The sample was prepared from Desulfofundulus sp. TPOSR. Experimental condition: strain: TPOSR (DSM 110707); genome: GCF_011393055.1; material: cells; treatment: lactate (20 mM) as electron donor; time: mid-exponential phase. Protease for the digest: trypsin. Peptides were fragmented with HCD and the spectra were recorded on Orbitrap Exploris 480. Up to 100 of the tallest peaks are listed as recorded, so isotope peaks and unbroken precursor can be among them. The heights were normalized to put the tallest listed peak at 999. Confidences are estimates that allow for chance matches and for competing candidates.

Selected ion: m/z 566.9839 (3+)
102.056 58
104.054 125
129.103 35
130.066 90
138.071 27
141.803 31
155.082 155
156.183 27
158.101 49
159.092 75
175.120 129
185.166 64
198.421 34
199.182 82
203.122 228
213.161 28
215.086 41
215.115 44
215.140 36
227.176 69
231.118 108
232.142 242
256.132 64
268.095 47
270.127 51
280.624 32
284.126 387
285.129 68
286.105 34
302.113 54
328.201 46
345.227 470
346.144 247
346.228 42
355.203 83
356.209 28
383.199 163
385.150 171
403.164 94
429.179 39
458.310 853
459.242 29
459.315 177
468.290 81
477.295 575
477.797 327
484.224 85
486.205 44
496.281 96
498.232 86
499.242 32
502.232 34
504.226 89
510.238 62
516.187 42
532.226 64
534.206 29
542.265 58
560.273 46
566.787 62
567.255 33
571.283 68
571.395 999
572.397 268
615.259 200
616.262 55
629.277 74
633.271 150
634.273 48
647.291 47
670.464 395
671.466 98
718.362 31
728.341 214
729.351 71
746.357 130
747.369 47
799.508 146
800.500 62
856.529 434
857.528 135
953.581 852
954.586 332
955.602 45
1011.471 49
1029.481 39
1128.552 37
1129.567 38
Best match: MVDWTIPGEVLILGR - almost certain, 99%
Chemical formula: C78H127N19O21S
Monoisotopic mass: 1697.9175 Da
Explained intensity: 84%
Cleavages seen: 13 of 14
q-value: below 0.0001
Stretches of unproven order: M1-V2
Matched peaks:
102.056  imm(E)
104.054  imm(M)
155.082  internal-PG
159.092  imm(W)
175.120  y1
185.166  internal-VL-CO
199.182  internal-LI-CO
203.122  a2
213.161  internal-VL
215.115  y2-NH3
215.140  internal-TI
227.176  internal-LI
231.118  b2
232.142  y2
284.126  internal-PGE
285.129  internal-PGE isotope
302.113  internal-DW
328.201  y3-NH3
345.227  y3
346.144  b3
346.228  y3 isotope
385.150  internal-DWT-H2O
403.164  internal-DWT
458.310  y4
459.315  y4 isotope
468.290  y9-H2O(2+)
477.295  y9(2+)
477.797  y9(2+) isotope
496.281  internal-PGEVL
502.232  internal-VDWT
532.226  b4
571.395  y5
572.397  y5 isotope
615.259  b5-H2O
616.262  b5-H2O isotope
633.271  b5
634.273  b5 isotope
670.464  y6
671.466  y6 isotope
718.362  a6
728.341  b6-H2O
729.351  b6-H2O isotope
746.357  b6
799.508  y7
856.529  y8
857.528  y8 isotope
953.581  y9
954.586  y9 isotope
1011.471  b9-H2O
1029.481  b9
1128.552  b10